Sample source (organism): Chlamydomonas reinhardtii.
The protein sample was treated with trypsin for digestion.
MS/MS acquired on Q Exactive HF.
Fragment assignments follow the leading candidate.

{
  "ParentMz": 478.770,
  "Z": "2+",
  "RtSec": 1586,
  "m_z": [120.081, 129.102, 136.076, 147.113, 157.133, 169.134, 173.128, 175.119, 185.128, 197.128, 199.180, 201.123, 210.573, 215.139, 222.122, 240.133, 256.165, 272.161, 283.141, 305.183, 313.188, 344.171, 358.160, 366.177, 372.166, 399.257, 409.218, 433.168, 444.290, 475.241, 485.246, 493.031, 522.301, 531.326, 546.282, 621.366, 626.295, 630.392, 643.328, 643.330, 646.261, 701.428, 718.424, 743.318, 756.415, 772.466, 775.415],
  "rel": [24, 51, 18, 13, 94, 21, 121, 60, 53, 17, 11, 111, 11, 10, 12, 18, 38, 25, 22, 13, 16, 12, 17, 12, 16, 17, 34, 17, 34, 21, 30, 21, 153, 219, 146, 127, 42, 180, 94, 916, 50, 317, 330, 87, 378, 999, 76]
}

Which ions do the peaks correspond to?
[(173.128, "a2"), (175.119, "y1"), (201.123, "b2"), (283.141, "int(PAN)"), (344.171, "y2-NH3"), (372.166, "int(ANW)"), (475.241, "y3"), (546.282, "y4"), (643.330, "y5"), (756.415, "y6")]

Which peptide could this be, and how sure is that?
TVLPANWR - 99%

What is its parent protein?
NAD-dependent epimerase/dehydratase domain-containing protein (CHLRE_10g440050v5, A8IIK4), residues 399 to 406 (not unique: other genes encoding it, 1).

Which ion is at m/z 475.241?
m/z 475.241 is due to y3, that is, the last 3 residues (NWR), charge 1+.